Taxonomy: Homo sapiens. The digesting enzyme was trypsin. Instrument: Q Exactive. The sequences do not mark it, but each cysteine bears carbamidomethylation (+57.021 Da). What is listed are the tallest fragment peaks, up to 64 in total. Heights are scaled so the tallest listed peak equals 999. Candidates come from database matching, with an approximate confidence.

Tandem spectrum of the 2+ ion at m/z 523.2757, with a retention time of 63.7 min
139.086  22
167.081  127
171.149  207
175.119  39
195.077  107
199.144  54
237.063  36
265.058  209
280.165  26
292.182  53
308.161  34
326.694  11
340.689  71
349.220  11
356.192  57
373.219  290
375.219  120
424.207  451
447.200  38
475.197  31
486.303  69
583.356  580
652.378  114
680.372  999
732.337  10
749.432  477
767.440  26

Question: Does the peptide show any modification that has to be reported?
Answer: Yes. Mods: phosphorylation on S4.

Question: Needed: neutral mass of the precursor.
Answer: First m/z − 1.00728, then × 2: 1044.537 Da.

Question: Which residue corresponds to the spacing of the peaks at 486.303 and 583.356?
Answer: A residue mass of 97.053, that of proline (P), matches the observed gap of 97.053.

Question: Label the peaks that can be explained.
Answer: a_2 171.15, y_1 175.12, b_2 199.14, PS[+79.9663]-28 internal 237.06, PS[+79.9663] internal 265.06, y_5(2+) 292.18, y_6-98(2+) 326.69, y_3-17 356.19, y_3 373.22, y_7-98(2+) 375.22, y_7(2+) 424.21, PS[+79.9663]PL internal 475.20, y_4 486.30, y_5 583.36, y_6-98 652.38, y_6-18 732.34, y_7-98 749.43

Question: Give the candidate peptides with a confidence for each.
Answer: VVPS[+79.9663]PLPTR
Confidence: secure

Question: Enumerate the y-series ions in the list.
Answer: y1, y3, y4, y5 and y7.